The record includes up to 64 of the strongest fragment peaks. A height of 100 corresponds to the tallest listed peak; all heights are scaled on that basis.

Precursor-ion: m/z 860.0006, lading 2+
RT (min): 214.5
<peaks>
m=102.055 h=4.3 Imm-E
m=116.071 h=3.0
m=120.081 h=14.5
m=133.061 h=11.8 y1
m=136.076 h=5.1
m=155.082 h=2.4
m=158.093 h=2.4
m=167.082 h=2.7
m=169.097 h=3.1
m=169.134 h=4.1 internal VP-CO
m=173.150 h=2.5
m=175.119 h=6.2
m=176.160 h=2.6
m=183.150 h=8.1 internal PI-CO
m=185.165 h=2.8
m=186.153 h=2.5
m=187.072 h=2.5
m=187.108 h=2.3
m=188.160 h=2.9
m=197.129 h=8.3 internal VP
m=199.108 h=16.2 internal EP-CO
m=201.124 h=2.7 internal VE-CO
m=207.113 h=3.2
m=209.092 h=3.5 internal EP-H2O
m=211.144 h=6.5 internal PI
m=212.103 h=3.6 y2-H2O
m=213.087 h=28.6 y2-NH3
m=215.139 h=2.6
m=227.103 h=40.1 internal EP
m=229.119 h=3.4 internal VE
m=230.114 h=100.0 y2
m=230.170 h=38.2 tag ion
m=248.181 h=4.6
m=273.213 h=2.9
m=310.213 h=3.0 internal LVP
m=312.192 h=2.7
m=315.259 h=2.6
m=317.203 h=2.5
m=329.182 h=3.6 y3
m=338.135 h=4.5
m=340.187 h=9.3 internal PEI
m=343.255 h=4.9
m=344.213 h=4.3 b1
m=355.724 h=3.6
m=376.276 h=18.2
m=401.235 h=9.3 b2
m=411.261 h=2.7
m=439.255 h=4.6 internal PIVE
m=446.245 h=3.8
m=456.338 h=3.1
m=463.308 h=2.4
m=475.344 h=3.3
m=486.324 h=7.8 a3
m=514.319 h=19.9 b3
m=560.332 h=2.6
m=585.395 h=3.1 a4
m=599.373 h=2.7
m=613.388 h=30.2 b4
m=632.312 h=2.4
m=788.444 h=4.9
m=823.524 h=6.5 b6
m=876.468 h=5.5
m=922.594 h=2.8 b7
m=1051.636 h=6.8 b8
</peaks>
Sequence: [TMT6plex]-NGLVPIVEPEIVPN (99%)
Mods: a TMT 6/10/11-plex tag on the N-terminus
Error: +2.9 ppm
Explained intensity: 73%
Cleavages seen: 10 of 13
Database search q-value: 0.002
Source protein: fructose-bisphosphate aldolase (EHUX00137_LOCUS43421, A0A6T0BKL7)
Protein positions: 190-203
Species: Emiliania huxleyi
Residues the ladder does not order: P5-I6, P9-I11

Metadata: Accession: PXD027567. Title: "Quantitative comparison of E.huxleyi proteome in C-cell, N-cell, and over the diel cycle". The sample material stems from Emiliania huxleyi. The protease used was trypsin. Fragment spectra were generated by HCD and measured on Q Exactive HF.